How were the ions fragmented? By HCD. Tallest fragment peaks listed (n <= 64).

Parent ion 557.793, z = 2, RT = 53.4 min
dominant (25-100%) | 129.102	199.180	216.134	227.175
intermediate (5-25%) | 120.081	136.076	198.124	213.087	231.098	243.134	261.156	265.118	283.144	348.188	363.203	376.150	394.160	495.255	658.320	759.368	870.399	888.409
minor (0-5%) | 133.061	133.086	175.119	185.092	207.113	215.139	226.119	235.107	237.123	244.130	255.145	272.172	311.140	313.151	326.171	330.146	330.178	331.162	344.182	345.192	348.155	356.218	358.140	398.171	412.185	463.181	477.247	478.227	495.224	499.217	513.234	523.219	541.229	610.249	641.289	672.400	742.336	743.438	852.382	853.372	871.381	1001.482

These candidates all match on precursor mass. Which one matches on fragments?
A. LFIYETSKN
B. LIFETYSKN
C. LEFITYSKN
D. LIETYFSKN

LIETYFSKN, choice D. How many b and y ions match? 4 for A, 6 for B, 5 for C and 9 for D.

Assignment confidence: very strong
Labelled peaks: 133.061 = y1+ | 261.156 = y2+ | 348.188 = y3+ | 495.255 = y4+ | 658.320 = y5+ | 759.368 = y6+ | 888.409 = y7+ | 227.175 = b2+ | 356.218 = b3+ | 244.130 = y2-NH3+ | 330.178 = y3-H2O+ | 331.162 = y3-NH3+ | 477.247 = y4-H2O+ | 478.227 = y4-NH3+ | 641.289 = y5-NH3+ | 742.336 = y6-NH3+ | 870.399 = y7-H2O+ | 871.381 = y7-NH3+ | 199.180 = a2+ | 198.124 = SK-H2O internal | 207.113 = FS-CO internal | 213.087 = ET-H2O internal | 215.139 = IE-CO internal | 216.134 = SK internal | 231.098 = ET internal | 235.107 = FS internal | 237.123 = TY-CO internal | 243.134 = IE internal | 265.118 = TY internal | 283.144 = YF-CO internal | 311.140 = YF internal | 326.171 = IET-H2O internal | 344.182 = IET internal | 345.192 = FSK-H2O internal | 363.203 = FSK internal | 376.150 = ETY-H2O internal | 394.160 = ETY internal | 398.171 = YFS internal | 412.185 = TYF internal | 499.217 = TYFS internal | 541.229 = ETYF internal | 120.081 = immonium F | 136.076 = immonium Y